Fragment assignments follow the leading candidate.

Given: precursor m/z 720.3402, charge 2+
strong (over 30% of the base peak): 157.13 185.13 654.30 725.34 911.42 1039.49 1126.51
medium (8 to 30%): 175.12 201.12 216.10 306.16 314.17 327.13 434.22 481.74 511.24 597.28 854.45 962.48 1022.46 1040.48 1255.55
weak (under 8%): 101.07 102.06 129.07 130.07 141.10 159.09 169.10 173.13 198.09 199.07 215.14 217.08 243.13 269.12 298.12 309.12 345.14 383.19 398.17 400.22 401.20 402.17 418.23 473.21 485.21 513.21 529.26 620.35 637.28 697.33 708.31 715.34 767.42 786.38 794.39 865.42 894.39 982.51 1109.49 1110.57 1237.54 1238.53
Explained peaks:
911.42: y_7
725.34: y_6
157.13: a_2
654.30: y_5
185.13: b_2
1126.51: y_9
1255.55: y_10
314.17: b_3
434.22: y_3
327.13: internal ESQ-H2O
175.12: y_1
597.28: y_4
216.10: internal SQ
306.16: y_2
1022.46: y_8-NH3
101.07: Q immonium
345.14: internal ESQ
199.07: internal ES-H2O
401.20: b_4
102.06: E immonium
715.34: b_6
243.13: internal LE
529.26: b_5
159.09: W immonium
1238.53: y_10-NH3
1109.49: y_9-NH3
217.08: internal ES
1237.54: y_10-H2O
383.19: b_4-H2O
402.17: internal SQW
129.07: internal AG
786.38: b_7
473.21: internal SQWA
894.39: y_7-NH3
198.09: internal SQ-H2O
637.28: y_5-NH3
697.33: b_6-H2O
708.31: y_6-NH3
215.14: internal LE-CO
Rank 1: ALESQWAGYQMR, probability 99%
Modified residues: none
Chemical formula: C63H94N18O19S
Precursor neutral mass: 1438.666 Da
Residues the ladder does not order: A1-L2

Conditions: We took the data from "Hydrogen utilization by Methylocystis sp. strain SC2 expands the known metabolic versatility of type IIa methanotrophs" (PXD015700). The sample analysed here came from Methylocystis hydrogenophila. Cell pellets lysed by sonication in 2% sodium deoxycholate with TCEP at 95 °C, alkylated with iodoacetamide, digested with LysC and trypsin, SDC removed with TFA, C18 desalted; label-free LC-MS/MS on Q Exactive. The sample: strain: SC2; material: cells. Protein digestion was performed with trypsin. These spectra were measured on Q Exactive.